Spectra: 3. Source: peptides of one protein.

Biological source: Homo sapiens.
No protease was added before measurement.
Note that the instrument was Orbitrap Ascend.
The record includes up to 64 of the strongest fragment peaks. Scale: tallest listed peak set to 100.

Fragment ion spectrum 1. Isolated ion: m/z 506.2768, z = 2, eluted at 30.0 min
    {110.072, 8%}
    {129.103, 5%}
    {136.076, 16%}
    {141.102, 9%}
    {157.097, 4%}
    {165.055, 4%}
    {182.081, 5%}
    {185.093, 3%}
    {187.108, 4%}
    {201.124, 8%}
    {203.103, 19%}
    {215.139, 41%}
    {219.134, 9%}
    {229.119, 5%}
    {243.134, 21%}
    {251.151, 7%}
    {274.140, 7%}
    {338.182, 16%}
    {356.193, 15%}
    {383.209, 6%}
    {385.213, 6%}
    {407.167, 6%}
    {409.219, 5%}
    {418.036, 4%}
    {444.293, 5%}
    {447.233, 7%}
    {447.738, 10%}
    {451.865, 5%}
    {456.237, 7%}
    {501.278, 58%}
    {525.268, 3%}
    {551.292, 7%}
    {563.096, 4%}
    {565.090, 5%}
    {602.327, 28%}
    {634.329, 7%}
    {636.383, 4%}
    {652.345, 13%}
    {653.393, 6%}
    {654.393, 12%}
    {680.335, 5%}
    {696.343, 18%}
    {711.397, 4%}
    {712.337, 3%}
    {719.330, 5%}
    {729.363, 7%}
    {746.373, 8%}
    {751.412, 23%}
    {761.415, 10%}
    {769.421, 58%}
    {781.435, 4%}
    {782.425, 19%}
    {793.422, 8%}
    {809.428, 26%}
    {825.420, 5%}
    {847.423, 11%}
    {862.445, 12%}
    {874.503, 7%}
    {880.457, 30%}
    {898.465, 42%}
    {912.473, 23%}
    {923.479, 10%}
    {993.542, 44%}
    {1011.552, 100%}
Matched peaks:
219.134  y2 +TV
356.193  y3 +H
654.393  y6 +GKI
769.421  y7 +D
385.213  y7++
898.465  y8 +E
243.134  b2 +IE
793.422  b7
447.738  b8++ +T
201.124  y2-H2O
338.182  y3-H2O
636.383  y6-H2O
751.412  y7-H2O
880.457  y8-H2O
525.268  b5-H2O
215.139  a2
1011.552  parent
110.072  immonium H
Proposed peptides:
1. IEDGKIHTV, probability 99%

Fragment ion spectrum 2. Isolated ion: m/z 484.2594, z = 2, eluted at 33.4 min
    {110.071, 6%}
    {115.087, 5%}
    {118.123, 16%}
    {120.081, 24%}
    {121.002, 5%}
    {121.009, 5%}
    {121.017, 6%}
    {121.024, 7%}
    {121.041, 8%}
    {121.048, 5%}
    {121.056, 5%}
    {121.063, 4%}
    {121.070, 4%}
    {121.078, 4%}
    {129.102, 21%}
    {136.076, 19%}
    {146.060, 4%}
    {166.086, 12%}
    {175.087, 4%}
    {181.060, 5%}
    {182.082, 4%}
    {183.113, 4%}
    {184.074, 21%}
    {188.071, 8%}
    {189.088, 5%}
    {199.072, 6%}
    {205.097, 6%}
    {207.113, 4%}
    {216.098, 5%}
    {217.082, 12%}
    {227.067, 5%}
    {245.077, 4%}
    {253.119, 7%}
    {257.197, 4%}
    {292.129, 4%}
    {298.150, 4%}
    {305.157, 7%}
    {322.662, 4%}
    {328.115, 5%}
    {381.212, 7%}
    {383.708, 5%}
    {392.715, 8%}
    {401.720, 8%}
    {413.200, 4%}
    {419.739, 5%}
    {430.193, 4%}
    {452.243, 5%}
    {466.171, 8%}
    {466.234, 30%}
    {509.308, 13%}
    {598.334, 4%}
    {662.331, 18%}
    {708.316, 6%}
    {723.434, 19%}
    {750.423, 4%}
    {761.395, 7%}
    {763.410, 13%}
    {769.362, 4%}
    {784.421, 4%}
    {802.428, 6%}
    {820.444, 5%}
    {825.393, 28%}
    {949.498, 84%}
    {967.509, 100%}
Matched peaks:
166.086  y1 +F
253.119  y2 +S
381.212  y3 +K
509.308  y4 +K
723.434  y6 +TI
419.739  y7++ +D
245.077  b2 +ED
802.428  b7
401.720  b7++
820.444  y7-H2O
227.067  b2-H2O
328.115  b3-H2O
784.421  b7-H2O
392.715  b7-H2O++
217.082  a2
967.509  parent
120.081  immonium F
Proposed peptides:
1. EDTIKKSF, probability 99%

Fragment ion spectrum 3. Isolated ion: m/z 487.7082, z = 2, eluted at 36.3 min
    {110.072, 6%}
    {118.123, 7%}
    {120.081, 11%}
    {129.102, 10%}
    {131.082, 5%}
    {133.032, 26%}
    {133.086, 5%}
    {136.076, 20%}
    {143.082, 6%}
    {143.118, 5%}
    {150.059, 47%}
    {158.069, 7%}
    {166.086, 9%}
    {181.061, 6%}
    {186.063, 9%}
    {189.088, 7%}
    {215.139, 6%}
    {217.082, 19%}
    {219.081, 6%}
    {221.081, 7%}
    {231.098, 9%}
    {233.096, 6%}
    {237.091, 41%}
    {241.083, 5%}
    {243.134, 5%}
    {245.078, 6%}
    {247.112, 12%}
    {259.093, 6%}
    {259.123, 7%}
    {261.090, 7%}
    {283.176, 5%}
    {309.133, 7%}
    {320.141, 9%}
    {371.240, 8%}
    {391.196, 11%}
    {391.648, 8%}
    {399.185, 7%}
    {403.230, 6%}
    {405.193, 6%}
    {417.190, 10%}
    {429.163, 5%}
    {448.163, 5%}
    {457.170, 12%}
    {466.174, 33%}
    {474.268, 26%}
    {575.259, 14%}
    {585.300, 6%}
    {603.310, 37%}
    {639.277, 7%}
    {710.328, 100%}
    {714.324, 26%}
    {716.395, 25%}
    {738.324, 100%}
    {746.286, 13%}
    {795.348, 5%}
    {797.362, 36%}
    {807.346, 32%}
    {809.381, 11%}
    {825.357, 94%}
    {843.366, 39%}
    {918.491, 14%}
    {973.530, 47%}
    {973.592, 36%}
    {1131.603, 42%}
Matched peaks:
150.059  y1 +M
237.091  y2 +S
714.324  y6
843.366  y7 +E
261.090  b2 +ME
417.190  b3 +R
575.259  b5 +TG
738.324  b6 +Y
825.357  b7 +S
219.081  y2-H2O
399.185  b3-H2O
807.346  b7-H2O
233.096  a2
710.328  a6
797.362  a7
136.076  immonium Y
Proposed peptides:
1. MERTGYSM, probability 99%

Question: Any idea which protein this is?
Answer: RNA-binding protein 47 (RBM47, A0AV96).

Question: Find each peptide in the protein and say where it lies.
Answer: MERTGYSM (39-46), EDTIKKSF (259-266), IEDGKIHTV (465-473).

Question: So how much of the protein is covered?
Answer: 25 of its 593 residues (4%).